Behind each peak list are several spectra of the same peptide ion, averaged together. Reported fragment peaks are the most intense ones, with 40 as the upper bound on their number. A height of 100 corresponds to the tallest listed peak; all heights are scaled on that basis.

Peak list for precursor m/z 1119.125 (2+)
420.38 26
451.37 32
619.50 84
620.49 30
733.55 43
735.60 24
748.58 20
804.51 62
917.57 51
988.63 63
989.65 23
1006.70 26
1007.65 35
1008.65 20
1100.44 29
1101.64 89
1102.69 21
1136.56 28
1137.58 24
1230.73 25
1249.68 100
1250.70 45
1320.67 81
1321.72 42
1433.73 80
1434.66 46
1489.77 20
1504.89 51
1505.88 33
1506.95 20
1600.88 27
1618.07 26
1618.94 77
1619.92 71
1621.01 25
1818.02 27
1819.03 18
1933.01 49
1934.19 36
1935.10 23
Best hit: [iTRAQ8plex]-DTVQC[Carbamidomethyl]VEIAIANPAK[iTRAQ8plex]
P(correct): 99%
Modifications: an iTRAQ 8-plex tag on the N-terminus, carbamidomethylation on C5 and an iTRAQ 8-plex tag on K15
Molecular formula: C83[13C]14H165N25[15N]2O30S
Monoisotopic mass: 2236.2347 Da
Matched intensity: 86%
Bond coverage: 11 of 14
Organism: Arabidopsis thaliana
Order taken from the database: T2-V3, C5-V6, P13-A14
Annotation: 1249.68: b8 | 1101.64: y8 | 619.50: y3 | 1320.67: b9 | 1433.73: b10 | 1618.94: b12 | 1619.92: b12 M+1 | 988.63: y7 | 804.51: y5 | 917.57: y6 | 1504.89: b11 | 1434.66: b10 M+1 | 1250.70: b8 M+1 | 733.55: y4 | 1321.72: b9 M+1 | 1007.65: b6 | 1505.88: b11 M+1 | 451.37: y1 | 620.49: y3 M+1 | 1136.56: b7 | 1818.02: y14 | 1600.88: b12-18 or y12-17 | 420.38: b1 | 1618.07: y12 | 1230.73: y9 | 1137.58: b7 M+1 | 989.65: y7 M+1 | 1102.69: y8 M+1 | 1489.77: y11 | 1008.65: b6 M+1 | 748.58: b4 | 1819.03: y14 M+1

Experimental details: Organism: Arabidopsis thaliana. Fragmented by CID. Fragments were measured at unit resolution, so match them within 0.5 m/z.